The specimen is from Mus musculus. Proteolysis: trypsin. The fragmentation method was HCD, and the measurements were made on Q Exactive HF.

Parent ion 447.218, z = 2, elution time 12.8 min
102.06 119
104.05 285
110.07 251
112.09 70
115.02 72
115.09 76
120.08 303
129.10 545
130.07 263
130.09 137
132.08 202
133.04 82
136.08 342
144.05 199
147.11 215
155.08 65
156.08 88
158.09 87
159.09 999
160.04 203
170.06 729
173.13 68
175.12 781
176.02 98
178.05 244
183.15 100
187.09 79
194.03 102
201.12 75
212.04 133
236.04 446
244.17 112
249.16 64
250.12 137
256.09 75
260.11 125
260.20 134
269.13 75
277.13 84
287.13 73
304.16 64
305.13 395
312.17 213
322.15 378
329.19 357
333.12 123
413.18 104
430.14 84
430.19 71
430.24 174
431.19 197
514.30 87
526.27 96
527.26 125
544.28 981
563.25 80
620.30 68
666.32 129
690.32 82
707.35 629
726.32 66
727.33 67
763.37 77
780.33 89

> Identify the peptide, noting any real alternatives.
WYNTPGR [secure]

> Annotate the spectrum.
175.12 = y1, 329.19 = y3, 430.24 = y4, 544.28 = y5, 707.35 = y6, 158.09 = y1-NH3, 312.17 = y3-NH3, 526.27 = y5-H2O, 527.26 = y5-NH3, 690.32 = y6-NH3, 322.15 = a2, 155.08 = int PG, 112.09 = immonium R-NH3, 136.08 = immonium Y, 159.09 = immonium W

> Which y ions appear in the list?
y1, y3, y4, y5 and y6.

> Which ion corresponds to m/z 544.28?
The peak at m/z 544.28 is assigned to y5, which represents the last 5 residues (NTPGR), charge 1+.